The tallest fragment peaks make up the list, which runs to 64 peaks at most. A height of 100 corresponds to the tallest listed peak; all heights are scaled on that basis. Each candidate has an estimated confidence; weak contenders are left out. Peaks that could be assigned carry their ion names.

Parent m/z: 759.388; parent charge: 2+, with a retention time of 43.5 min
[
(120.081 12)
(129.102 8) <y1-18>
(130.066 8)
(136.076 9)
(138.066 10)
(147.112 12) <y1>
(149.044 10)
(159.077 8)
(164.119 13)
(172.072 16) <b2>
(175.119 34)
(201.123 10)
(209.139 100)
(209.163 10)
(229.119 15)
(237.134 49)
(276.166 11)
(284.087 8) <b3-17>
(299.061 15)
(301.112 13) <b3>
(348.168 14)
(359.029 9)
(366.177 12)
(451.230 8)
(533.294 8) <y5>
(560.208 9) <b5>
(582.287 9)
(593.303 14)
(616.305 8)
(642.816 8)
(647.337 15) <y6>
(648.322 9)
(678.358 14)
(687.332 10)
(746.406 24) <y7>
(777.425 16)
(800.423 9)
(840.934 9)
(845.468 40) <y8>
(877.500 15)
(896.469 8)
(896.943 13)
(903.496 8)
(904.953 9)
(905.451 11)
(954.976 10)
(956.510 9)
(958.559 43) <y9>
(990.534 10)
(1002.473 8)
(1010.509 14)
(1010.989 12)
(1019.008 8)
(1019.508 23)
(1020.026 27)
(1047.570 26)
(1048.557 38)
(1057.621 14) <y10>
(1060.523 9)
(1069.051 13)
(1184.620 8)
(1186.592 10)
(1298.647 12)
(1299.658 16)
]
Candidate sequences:
1. GNEC(cam)VIVVNDATVK [99%]
Calculated monoisotopic mass: 1516.7555 Da | Backbone bonds with an ion: 9 of 13 | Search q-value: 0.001 | Organism: Legionella pneumophila | Precursor neutral mass: 1516.761 Da | Peptide ends: one end was not made by the enzyme | Order not fixed by the main ion series: G1-N2, D10-V13

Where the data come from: The study covers Legionella pneumophila subsp. pneumophila and Legionella pneumophila subsp. pneumophila str. Philadelphia 1. StrepXT affinity purification, SDS-PAGE, gel band excision, digestion, LC-MS/MS on Orbitrap Exploris 240. Recorded for this sample: strain: Philadelphia 1 (ATCC 33152); extract: StrepXT affinity purification, SDS-PAGE gel band. Cleaved with trypsin. Instrument | Orbitrap Exploris 240.